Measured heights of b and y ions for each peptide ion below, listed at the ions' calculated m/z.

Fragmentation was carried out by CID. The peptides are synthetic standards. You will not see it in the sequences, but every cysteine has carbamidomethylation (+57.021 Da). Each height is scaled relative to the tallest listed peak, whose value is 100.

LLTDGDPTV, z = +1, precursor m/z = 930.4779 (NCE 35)
316.19; 20 "y3" | 328.22; 3 "b3" | 431.21; 4 "y4" | 443.25; 5 "b4" |
488.24; 6 "y5" | 500.27; 3 "b5" | 603.26; 7 "y6" | 615.30; 100 "b6" |
704.31; 39 "y7" | 712.35; 4 "b7" | 813.40; 47 "b8" | 817.39; 2 "y8"

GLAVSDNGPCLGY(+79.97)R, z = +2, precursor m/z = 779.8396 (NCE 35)
242.15; 10 "b3" | 341.22; 25 "b4" | 418.15; 27 "y2" | 428.25; 14 "b5" |
451.68; 5 "y7++" | 475.17; 66 "y3" | 508.70; 8 "y8++" | 543.28; 13 "b6" |
566.22; 11 "y9++" | 588.25; 31 "y4" | 609.73; 28 "y10++" | 657.32; 40 "b7" |
659.27; 75 "y11++" | 694.79; 58 "y12++" | 714.34; 26 "b8" | 748.28; 86 "y5" |
751.33; 72 "y13++" | 811.39; 7 "b9" | 845.34; 65 "y6" | 902.36; 83 "y7" |
971.43; 10 "b10" | 1016.40; 44 "y8" | 1084.51; 25 "b11" | 1131.43; 33 "y9" |
1141.53; 33 "b12" | 1218.46; 100 "y10" | 1317.53; 16 "y11" | 1384.56; 12 "b13" |
1388.57; 3 "y12"

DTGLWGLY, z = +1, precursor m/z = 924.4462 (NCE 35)
387.19; 3 "b4" | 538.27; 13 "y4" | 573.27; 23 "b5" | 630.29; 12 "b6" |
708.37; 2 "y6" | 743.37; 100 "b7"

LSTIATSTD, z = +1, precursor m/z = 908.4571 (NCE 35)
322.12; 3 "y3" | 415.26; 9 "b4" | 423.17; 15 "y4" | 486.29; 62 "b5" |
494.21; 59 "y5" | 587.34; 100 "b6" | 607.29; 44 "y6" | 674.37; 53 "b7" |
708.34; 41 "y7" | 775.42; 71 "b8" | 795.37; 9 "y8"

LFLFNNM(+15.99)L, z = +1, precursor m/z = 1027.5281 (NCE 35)
374.24; 3 "b3" | 393.18; 9 "y3" | 507.22; 24 "y4" | 521.31; 4 "b4" |
635.36; 10 "b5" | 654.29; 52 "y5" | 749.40; 26 "b6" | 767.38; 74 "y6" |
896.43; 100 "b7" | 914.44; 15 "y7"

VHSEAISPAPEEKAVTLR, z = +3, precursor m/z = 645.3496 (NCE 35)
237.13; 14 "b2" | 288.20; 3 "y2" | 324.17; 2 "b3" | 389.25; 2 "y3" |
408.75; 1 "y7++" | 411.21; 1 "b8++" | 453.21; 2 "b4" | 488.32; 4 "y4" |
521.80; 15 "y9++" | 524.25; 4 "b5" | 557.32; 1 "y10++" | 559.36; 9 "y5" |
605.84; 12 "y11++" | 624.30; 3 "b12++" | 637.33; 7 "b6" | 649.36; 1 "y12++" |
687.45; 2 "y6" | 688.35; 2 "b13++" | 705.90; 12 "y13++" | 724.36; 4 "b7" |
741.42; 11 "y14++" | 773.40; 2 "b15++" | 805.94; 24 "y15++" | 816.49; 2 "y7" |
849.46; 100 "y16++" | 892.45; 4 "b9" | 945.54; 1 "y8" | 1042.59; 3 "y9" |
1210.68; 2 "y11"

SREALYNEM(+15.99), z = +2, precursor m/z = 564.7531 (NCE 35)
166.05; 7 "y1" | 244.14; 7 "b2" | 295.10; 18 "y2" | 373.18; 7 "b3" |
409.14; 61 "y3" | 417.71; 5 "b7++" | 444.22; 28 "b4" | 482.23; 7 "b8++" |
521.24; 11 "y8++" | 557.30; 89 "b5" | 572.20; 19 "y4" | 685.29; 21 "y5" |
720.37; 100 "b6" | 756.32; 4 "y6" | 834.41; 33 "b7" | 885.37; 11 "y7" |
963.45; 53 "b8"

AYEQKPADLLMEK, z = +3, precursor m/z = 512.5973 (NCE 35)
235.11; 20 "b2" | 364.15; 3 "b3" | 394.70; 1 "b7++" | 407.20; 6 "y3" |
452.21; 2 "b8++" | 458.74; 7 "y8++" | 492.21; 4 "b4" | 520.28; 5 "y4" |
522.79; 7 "y9++" | 565.30; 2 "b10++" | 586.82; 14 "y10++" | 620.30; 1 "b5" |
630.82; 3 "b11++" | 633.36; 6 "y5" | 651.34; 100 "y11++" | 732.87; 15 "y12++" |
748.39; 2 "y6" | 916.48; 4 "y8"